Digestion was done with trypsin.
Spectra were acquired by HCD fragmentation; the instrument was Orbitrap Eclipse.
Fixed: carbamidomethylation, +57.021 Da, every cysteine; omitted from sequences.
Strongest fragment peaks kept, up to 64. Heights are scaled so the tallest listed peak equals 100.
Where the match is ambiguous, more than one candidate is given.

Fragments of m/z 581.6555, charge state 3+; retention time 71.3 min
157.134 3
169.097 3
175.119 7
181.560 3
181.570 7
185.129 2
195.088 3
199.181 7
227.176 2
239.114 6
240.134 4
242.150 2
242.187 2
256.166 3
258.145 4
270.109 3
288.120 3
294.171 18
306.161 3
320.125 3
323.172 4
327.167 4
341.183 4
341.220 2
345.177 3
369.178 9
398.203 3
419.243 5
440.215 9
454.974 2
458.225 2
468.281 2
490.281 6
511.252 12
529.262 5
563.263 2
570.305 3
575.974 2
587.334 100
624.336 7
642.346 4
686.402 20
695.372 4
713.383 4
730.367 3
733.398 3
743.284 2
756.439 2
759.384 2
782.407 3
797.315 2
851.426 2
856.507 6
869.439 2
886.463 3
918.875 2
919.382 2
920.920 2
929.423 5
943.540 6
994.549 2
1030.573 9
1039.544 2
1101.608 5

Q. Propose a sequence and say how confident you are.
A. EGTVAAIASSK(+42.01)VPAIMR 99%

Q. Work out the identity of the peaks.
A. {"internal AI-28": 157.134, "internal PA": 169.097, "y1": 175.119, "internal AI": 185.129, "internal SK(+42.01)-18": 240.134, "internal VAA": 242.150, "internal AAI": 256.166, "internal SK(+42.01)": 258.145, "b3-18": 270.109, "b3": 288.120, "y5^2": 294.171, "y2": 306.161, "internal SSK(+42.01)-18": 327.167, "internal SSK(+42.01)": 345.177, "b4-18": 369.178, "y3": 419.243, "b5-18": 440.215, "b5": 458.225, "y4": 490.281, "b6-18": 511.252, "b6": 529.262, "y5-17": 570.305, "prec-17^3": 575.974, "y5": 587.334, "b7-18": 624.336, "b7": 642.346, "y6": 686.402, "b8-18": 695.372, "b8": 713.383, "b9-18": 782.407, "y7": 856.507, "b10-18": 869.439, "y8": 943.540, "y9": 1030.573, "b11-18": 1039.544, "y10": 1101.608}

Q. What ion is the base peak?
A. m/z 587.334 is identified as y5, representing the last 5 residues (PAIMR), charge 1+.